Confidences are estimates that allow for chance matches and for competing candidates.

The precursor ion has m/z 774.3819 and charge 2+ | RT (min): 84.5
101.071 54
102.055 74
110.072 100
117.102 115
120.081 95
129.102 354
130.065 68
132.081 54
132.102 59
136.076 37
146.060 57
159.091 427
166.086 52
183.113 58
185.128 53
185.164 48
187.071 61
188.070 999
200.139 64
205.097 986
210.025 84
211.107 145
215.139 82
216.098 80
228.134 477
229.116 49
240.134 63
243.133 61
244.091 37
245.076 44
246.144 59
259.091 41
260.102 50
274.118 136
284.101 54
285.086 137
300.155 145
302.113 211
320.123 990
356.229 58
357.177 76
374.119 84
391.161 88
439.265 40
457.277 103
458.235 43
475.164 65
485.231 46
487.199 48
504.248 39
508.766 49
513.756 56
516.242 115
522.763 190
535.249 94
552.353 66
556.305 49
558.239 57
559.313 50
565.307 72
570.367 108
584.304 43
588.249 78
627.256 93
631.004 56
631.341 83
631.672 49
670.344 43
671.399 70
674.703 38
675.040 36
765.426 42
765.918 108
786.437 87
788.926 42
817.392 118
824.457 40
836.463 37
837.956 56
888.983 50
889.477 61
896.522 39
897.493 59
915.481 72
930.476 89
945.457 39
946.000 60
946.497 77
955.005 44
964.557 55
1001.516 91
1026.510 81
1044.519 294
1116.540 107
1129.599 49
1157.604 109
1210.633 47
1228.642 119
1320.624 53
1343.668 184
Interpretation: VQKTLTDEELADW (0.99)
Elemental formula: C68H106N16O25
Backbone bonds with an ion: 10 of 12
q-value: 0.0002
Source protein: Signal transducer and activator of transcription 3 (STAT3, P40763)
Precursor neutral mass: 1546.749 Da
Matched peaks: imm. Q (101.07), imm. E (102.06), imm. W (159.09), internal LA (185.13), internal AD (187.07), a2 (200.14), y1 (205.10), b2-NH3 (211.11), internal TL (215.14), b2 (228.13), internal EL (243.13), internal DE (245.08), internal EE (259.09), internal LAD (300.16), y2-H2O (302.11), y2 (320.12), b3 (356.23), internal DEE (374.12), y3 (391.16), b4-H2O (439.27), b4 (457.28), internal TDEE (475.16), y4 (504.25), b9-H2O++ (513.76), b9++ (522.76), b5-H2O (552.35), b5 (570.37), b7 (786.44), b8 (915.48), b9-H2O (1026.51), b9 (1044.52), b10 (1157.60), b11-H2O (1210.63), b11 (1228.64), y11 (1320.62), b12 (1343.67)

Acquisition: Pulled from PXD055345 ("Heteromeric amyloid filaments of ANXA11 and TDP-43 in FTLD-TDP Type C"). Organism: Homo sapiens. The protease used was chymotrypsin. Mass spectrometer: Q Exactive Plus. Fragmentation method: HCD.